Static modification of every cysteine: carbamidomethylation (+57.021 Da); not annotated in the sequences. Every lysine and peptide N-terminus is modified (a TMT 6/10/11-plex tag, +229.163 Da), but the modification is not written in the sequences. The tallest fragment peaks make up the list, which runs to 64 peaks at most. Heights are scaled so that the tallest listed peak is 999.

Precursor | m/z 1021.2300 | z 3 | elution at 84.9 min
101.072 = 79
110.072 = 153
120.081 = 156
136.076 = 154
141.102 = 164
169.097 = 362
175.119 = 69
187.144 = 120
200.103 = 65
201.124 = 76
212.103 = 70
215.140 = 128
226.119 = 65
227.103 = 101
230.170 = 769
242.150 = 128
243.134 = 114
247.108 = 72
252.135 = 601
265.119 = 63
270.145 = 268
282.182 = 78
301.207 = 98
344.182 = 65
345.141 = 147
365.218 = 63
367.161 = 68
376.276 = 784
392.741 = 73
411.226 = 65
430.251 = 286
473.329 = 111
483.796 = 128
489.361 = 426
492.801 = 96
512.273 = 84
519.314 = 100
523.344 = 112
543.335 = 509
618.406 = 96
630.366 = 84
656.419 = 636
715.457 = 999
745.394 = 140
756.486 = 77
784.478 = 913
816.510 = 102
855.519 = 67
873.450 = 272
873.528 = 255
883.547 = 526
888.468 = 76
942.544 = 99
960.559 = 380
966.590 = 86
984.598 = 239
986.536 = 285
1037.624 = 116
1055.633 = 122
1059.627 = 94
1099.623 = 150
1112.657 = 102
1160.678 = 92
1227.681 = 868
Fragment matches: {"y4": 715.46, "b5": 784.48, "b10": 1227.68, "y1": 376.28, "intact tag": 230.17, "b4": 656.42, "int PAT-H2O": 252.14, "b6": 883.55, "b3": 543.34, "y2": 489.36, "y7": 960.56, "int PA": 169.10, "b2": 430.25, "int PAT": 270.15, "y6": 873.53, "b7": 984.60, "int PA-CO": 141.10, "imm Y": 136.08, "int TAGD": 345.14, "int IQ": 242.15, "int TL": 215.14, "b8": 1055.63, "int TL-CO": 187.14, "b8-H2O": 1037.62, "int EL": 243.13, "b9": 1112.66, "y5": 816.51, "int PE": 227.10, "y7-H2O": 942.54, "b1": 301.21, "y3": 618.41, "y8": 1059.63, "y9": 1160.68, "b7-H2O": 966.59, "int PATLE": 512.27, "imm Q": 101.07, "a5": 756.49, "int VT": 201.12, "int YT-H2O": 247.11, "y6-H2O": 855.52, "int TLE": 344.18, "int YT": 265.12}
Possible peptides:
* AELIQVTAGDPATLEYTVSGTPELK (prob. 99%)
Modified residues: only the fixed ones
Theoretical neutral mass: 3060.6636 Da
Mass error: +1.5 ppm
Explained intensity: 82%
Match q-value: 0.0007
Source protein: Titin (Ttn, A2ASS6)
Residues: 4911-4935
Species: Mus musculus
Order not fixed by the main ion series: P11-Y16

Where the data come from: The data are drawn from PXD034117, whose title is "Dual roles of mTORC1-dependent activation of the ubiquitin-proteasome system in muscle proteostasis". Source species: Mus musculus. Sample conditions: material: skeletal muscle. Enzyme used for proteolysis: trypsin. MS/MS acquired on Q Exactive HF.